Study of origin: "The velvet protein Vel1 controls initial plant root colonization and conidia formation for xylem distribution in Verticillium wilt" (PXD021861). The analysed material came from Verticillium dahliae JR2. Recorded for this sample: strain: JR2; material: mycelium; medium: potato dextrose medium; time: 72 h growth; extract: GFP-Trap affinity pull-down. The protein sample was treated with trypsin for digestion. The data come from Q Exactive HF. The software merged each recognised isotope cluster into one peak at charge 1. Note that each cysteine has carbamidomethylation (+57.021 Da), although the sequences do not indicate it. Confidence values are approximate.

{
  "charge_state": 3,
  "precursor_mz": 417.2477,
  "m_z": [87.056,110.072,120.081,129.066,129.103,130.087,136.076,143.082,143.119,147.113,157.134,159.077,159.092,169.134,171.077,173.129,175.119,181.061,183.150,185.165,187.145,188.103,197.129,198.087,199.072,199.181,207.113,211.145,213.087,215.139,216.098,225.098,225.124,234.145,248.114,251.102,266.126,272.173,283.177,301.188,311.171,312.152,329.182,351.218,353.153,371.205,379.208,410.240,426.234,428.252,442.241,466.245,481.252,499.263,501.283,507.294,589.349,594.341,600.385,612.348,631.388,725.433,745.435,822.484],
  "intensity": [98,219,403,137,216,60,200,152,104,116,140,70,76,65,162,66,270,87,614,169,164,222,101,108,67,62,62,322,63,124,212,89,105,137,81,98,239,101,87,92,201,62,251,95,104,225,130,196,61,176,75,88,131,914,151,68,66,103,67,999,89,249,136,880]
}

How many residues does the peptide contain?
12 residues in total.

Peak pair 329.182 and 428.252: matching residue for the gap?
Taking the difference yields 99.070, in agreement with valine (V), residue mass 99.068.

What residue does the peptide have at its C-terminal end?
Lysine, written K.

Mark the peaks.
147.113 y1 | 234.145 y2 | 371.205 y3 | 442.241 y4 | 499.263 y5 | 612.348 y6 | 725.433 y7 | 822.484 y8 | 216.098 b2 | 329.182 b3 | 428.252 b4 | 129.103 y1-H2O | 130.087 y1-NH3 | 481.252 y5-H2O | 594.341 y6-H2O | 198.087 b2-H2O | 199.072 b2-NH3 | 311.171 b3-H2O | 312.152 b3-NH3 | 410.240 b4-H2O | 507.294 b5-H2O | 87.056 a1 | 188.103 a2 | 301.188 a3 | 129.066 internal GA | 169.134 internal VP-CO | 183.150 internal PI-CO | 187.145 internal TL-CO | 197.129 internal VP | 211.145 internal PI | 215.139 internal TL | 225.098 internal HS | 266.126 internal GAH | 379.208 internal IGAH | 589.349 internal PIIGAH | 110.072 imm. H

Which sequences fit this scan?
1. NTLVPIIGAHSK [very high]

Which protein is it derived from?
Eukaryotic translation initiation factor 3 subunit J (HCR1, A0A2J8DPJ3), residues 179 to 190.

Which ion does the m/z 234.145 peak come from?
The ion y2 accounts for m/z 234.145: the last 2 residues (SK), charge 1+.

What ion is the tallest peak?
The identity of the m/z 612.348 peak is y6: the last 6 residues (IGAHSK), charge 1+.